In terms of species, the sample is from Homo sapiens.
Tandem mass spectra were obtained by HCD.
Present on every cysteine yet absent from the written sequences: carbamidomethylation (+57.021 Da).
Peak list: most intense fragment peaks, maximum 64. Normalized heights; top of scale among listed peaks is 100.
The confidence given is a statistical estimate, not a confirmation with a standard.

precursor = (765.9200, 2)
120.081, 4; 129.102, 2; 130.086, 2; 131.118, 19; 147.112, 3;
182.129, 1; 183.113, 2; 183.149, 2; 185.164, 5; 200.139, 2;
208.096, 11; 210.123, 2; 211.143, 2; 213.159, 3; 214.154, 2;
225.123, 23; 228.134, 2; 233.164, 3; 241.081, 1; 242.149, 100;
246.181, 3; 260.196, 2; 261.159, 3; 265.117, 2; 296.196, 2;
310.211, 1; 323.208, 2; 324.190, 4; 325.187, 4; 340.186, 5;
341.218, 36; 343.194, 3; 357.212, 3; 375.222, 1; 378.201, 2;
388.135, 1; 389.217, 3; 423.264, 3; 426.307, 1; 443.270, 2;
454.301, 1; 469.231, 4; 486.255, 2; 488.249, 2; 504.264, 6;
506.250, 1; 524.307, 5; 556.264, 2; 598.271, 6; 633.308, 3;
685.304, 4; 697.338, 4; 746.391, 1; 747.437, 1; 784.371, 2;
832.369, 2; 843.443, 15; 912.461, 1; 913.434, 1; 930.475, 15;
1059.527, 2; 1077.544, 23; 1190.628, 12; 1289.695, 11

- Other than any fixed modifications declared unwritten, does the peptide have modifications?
  No, none.

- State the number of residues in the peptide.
  It contains 13 residues.

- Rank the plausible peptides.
    LQVIFSPLEEEVK, probability 99%

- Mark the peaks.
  {"147.11": "y1", "246.18": "y2", "375.22": "y3", "504.26": "y4", "633.31": "y5", "746.39": "y6", "843.44": "y7", "930.48": "y8", "1077.54": "y9", "1190.63": "y10", "1289.70": "y11", "242.15": "b2", "341.22": "b3", "454.30": "b4", "129.10": "y1-H2O", "130.09": "y1-NH3", "357.21": "y3-H2O", "486.26": "y4-H2O", "912.46": "y8-H2O", "1059.53": "y9-H2O", "225.12": "b2-NH3", "323.21": "b3-H2O", "324.19": "b3-NH3", "214.15": "a2", "426.31": "a4", "183.15": "int(PL-CO)", "185.16": "int(VI-CO)", "200.14": "int(QV-CO)", "211.14": "int(PL)", "213.16": "int(VI)", "228.13": "int(QV)", "233.16": "int(IF-CO)", "261.16": "int(IF)", "340.19": "int(PLE)", "388.14": "int(EEE)", "469.23": "int(PLEE)", "598.27": "int(PLEEE)", "697.34": "int(PLEEEV)", "120.08": "imm. F"}

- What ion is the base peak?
  The m/z 242.149 peak is b2, meaning the first 2 residues (LQ), charge 1+.

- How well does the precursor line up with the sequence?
  Computed m/z 765.9243, giving -5.7 ppm error.